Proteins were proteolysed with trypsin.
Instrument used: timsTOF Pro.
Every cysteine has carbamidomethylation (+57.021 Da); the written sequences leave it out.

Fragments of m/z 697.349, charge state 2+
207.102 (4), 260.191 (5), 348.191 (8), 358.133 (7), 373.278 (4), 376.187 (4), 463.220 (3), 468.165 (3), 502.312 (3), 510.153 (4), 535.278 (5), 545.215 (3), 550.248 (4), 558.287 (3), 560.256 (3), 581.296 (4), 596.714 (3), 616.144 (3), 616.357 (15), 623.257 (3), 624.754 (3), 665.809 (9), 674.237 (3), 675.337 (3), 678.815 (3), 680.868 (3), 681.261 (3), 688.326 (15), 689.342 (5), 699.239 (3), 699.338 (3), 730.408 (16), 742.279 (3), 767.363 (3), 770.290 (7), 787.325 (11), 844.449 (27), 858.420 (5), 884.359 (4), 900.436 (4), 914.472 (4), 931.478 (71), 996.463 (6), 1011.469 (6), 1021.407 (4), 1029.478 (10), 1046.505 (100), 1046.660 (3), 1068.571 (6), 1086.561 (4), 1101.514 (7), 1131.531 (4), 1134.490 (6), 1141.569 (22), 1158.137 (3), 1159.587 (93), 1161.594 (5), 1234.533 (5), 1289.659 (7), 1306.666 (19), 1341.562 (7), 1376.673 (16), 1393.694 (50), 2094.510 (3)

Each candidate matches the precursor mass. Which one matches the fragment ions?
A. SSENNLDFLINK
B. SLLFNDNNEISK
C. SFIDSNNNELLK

Candidate C.

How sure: firm
Assigned peaks: 1046.505 (y9) | 1159.587 (y10) | 931.478 (y8) | 1393.694 (p) | 844.449 (y7) | 1141.569 (y10-H2O) | 1306.666 (y11) | 730.408 (y6) | 616.357 (y5) | 1029.478 (y9-NH3) | 348.191 (b3) | 358.133 (int. NNE) | 1289.659 (y11-NH3) | 1134.490 (b10) | 260.191 (y2) | 914.472 (y8-NH3) | 1021.407 (b9) | 373.278 (y3) | 376.187 (int. FID) | 550.248 (b5) | 463.220 (b4) | 502.312 (y4)